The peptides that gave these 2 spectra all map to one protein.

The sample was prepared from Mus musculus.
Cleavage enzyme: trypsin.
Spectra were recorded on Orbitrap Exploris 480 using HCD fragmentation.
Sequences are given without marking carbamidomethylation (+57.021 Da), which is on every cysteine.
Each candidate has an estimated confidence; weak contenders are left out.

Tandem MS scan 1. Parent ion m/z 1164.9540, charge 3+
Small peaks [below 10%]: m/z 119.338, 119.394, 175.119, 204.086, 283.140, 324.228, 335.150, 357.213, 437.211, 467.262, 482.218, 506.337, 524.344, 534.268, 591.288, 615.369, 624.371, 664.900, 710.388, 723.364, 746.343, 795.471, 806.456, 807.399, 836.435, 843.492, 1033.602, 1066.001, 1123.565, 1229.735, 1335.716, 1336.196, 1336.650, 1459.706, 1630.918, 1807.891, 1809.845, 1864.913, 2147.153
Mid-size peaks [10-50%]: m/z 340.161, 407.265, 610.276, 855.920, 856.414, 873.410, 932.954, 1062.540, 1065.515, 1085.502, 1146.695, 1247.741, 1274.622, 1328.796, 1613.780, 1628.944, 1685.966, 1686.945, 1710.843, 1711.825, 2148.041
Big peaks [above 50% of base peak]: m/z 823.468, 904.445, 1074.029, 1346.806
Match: KVEPGQAIPLITVPGQGPPPGGQPDPELLQFCR
Conf.: 99%
Fragment matches: 1074.029 y20(2+), 904.445 y16(2+), 1346.806 b13, 823.468 b8, 1062.540 y8, 1274.622 y10, 932.954 y17(2+), 856.414 y15(2+) isotope, 855.920 y15(2+), 1146.695 b11, 1685.966 b17, 1328.796 b13-18, 1710.843 y15, 610.276 y4, 1065.515 y20-17(2+), 1628.944 b16, 1613.780 y14, 340.161 int. PGQG, 1247.741 b12, 1033.602 b10, 723.364 y5, 1807.891 y16, 482.218 y3, 615.369 b12-18(2+), 1123.565 y21(2+), 467.262 int. PGQAI, 283.140 int. PGQ, 1864.913 y17, 710.388 b7, 1229.735 b12-18, 624.371 b12(2+), 664.900 b13-18(2+), 1335.716 y25(2+), 357.213 b3, 534.268 int. PGQGPP, 1459.706 y12, 795.471 a8, 175.119 y1, 836.435 y6, 843.492 b17(2+), 806.456 b8-17, 524.344 int. PLITV, 335.150 y2, 324.228 int. IPL, 807.399 y14(2+)

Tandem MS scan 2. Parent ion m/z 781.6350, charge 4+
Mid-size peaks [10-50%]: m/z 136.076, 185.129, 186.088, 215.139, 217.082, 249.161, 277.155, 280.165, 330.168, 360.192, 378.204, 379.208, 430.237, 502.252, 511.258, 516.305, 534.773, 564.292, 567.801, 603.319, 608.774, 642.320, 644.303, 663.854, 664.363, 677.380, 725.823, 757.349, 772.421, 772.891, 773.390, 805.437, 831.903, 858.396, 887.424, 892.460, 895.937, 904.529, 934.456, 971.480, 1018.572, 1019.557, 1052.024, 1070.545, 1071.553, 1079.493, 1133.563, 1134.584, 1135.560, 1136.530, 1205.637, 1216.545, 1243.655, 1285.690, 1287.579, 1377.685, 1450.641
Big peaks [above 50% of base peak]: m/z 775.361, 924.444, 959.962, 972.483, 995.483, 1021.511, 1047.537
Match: RPYFLQSELAAGQLVYAHGGGGTQQDGFR
Conf.: 90%
Fragment matches: 1021.511 b8, 924.444 y18(2+), 959.962 y19(2+), 995.483 y20(2+), 775.361 y15(2+), 1079.493 y11, 511.258 b8(2+), 831.903 y16(2+), 1134.584 b9, 567.801 b9(2+), 1216.545 y12, 805.437 b6, 502.252 b8-18(2+), 1071.553 b20-17(2+), 379.208 y3, 725.823 y14(2+), 677.380 b5, 603.319 b10(2+), 1052.024 y21(2+), 1287.579 y13, 1205.637 b10, 1450.641 y14, 608.774 y12(2+), 564.292 b4, 186.088 int. GQ, 895.937 y17(2+), 644.303 y13(2+), 136.076 immonium Y, 887.424 y17-17(2+), 330.168 int. SEL, 892.460 b7, 217.082 int. SE, 185.129 int. LA
Apparently also in the isolation window: LYTLVLTDPDAPSR/2 at m/z 780.92, with 277.155 b2, 378.204 b3, 642.320 y6, 757.349 y7, 858.396 y8, 971.480 y9, 1070.545 y10

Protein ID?
Chondroitin sulfate proteoglycan 4 (Cspg4, Q8VHY0).